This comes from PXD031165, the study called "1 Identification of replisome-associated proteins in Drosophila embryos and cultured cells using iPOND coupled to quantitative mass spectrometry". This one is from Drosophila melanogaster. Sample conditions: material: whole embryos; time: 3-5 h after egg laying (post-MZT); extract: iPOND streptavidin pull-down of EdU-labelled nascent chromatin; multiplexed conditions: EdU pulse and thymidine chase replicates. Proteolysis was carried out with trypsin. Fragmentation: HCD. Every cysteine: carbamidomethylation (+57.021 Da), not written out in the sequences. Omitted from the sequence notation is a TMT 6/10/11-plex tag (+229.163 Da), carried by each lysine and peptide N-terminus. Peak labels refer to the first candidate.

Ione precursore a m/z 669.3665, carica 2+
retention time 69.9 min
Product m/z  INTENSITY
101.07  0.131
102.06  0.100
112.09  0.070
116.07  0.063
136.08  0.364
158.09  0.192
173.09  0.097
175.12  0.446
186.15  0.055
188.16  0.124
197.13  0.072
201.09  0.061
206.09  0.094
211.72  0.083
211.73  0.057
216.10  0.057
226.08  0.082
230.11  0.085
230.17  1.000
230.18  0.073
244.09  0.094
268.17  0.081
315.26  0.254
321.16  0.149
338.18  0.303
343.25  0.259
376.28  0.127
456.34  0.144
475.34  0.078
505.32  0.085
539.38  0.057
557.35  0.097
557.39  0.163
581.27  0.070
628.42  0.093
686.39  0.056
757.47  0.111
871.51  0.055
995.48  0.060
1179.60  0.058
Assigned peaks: 102.06 (imm E), 112.09 (imm R-NH3), 136.08 (imm Y), 158.09 (y1-NH3+), 173.09 (internal-TA), 175.12 (y1+), 201.09 (internal-AE), 216.10 (internal-EN-CO), 226.08 (internal-EN-H2O), 230.17 (intact tag), 244.09 (internal-EN), 315.26 (a1+), 321.16 (y2-NH3+), 338.18 (y2+), 343.25 (b1+), 456.34 (b2+), 539.38 (b3-H2O+), 557.39 (b3+), 581.27 (y4+), 628.42 (b4+), 757.47 (b5+), 871.51 (b6+), 995.48 (y8+)
First choice: ILTAENEYR - 99%
Modified residues: only the fixed ones
Molecular formula: C56[13C]4H97N14[15N]O19
Calculated monoisotopic mass: 1336.7190 Da
Matched intensity: 75%
Backbone bonds with an ion: 8 of 8
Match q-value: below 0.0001
Measured neutral mass: 1336.718 Da
Residues the ladder does not order: none